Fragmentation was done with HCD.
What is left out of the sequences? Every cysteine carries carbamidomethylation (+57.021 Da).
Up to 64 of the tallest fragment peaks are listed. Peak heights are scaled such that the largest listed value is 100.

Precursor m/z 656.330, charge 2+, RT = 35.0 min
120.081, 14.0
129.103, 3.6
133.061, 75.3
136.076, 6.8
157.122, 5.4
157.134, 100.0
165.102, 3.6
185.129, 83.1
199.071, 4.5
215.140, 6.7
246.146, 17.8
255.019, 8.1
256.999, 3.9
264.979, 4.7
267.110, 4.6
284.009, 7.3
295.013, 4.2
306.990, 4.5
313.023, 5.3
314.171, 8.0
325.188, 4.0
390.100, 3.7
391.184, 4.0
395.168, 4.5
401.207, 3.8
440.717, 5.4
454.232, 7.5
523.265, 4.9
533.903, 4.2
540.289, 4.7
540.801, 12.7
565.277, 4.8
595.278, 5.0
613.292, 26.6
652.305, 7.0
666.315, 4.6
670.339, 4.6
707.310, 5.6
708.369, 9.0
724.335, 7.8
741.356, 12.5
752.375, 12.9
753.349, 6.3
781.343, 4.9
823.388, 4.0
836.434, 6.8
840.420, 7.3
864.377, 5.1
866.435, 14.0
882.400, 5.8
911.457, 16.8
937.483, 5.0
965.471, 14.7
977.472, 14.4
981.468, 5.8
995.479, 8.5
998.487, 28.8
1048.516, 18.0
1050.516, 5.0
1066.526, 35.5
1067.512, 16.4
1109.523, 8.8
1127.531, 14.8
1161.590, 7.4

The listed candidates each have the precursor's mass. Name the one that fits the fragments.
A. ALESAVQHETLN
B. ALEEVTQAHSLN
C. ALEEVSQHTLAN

Which one? A, ALESAVQHETLN.

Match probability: 99%
Peak identities: {"a_2": 157.134, "b_2": 185.129, "y_1": 133.061, "b_10": 1066.526, "y_9": 998.487, "y_5": 613.292, "b_10-H2O": 1048.516, "y_2": 246.146, "y_8": 911.457, "y_10": 1127.531, "b_9": 965.471, "y_6": 741.356, "y_10-H2O": 1109.523, "b_3": 314.171, "y_6-NH3": 724.335, "b_5-H2O": 454.232, "b_11-H2O": 1161.590, "y_7": 840.420, "b_8": 836.434, "TL internal": 215.140, "y_9-NH3": 981.468, "y_5-H2O": 595.278, "HE internal": 267.110, "QHE internal": 395.168, "y_7-NH3": 823.388, "b_4": 401.207}